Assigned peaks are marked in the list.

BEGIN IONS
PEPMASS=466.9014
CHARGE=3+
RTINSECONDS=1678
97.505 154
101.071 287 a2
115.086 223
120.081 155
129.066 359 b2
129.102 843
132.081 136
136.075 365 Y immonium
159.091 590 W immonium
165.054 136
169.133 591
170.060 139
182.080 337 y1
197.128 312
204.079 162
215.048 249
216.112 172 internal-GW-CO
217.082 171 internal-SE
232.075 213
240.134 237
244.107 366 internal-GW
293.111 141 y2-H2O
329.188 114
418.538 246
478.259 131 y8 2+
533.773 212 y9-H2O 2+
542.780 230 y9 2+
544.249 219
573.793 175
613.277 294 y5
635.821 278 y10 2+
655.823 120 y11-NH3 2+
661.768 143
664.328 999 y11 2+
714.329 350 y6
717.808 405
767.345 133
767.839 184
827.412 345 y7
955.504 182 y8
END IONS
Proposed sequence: AGWEKLTSKSEY
Confidence: high, 99%
PTMs: none
Formula: C63H95N15O21
Calculated mass: 1397.6827 Da
Mass error: -0.2 ppm
Explained intensity: 53%
Cleavages seen: 8 of 11
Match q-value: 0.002
Measured neutral mass: 1397.682 Da
Order not fixed by the main ion series: S8-E11

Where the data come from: Sample details: organism: Tityus metuendus; material: crude soluble venom; extract: multi-enzymatic limited digestion (trypsin, Glu-C, chymotrypsin); method: nanoLC-MS/MS, Q Exactive Plus, positive mode, DDA Top12. Fragment ions were generated by HCD.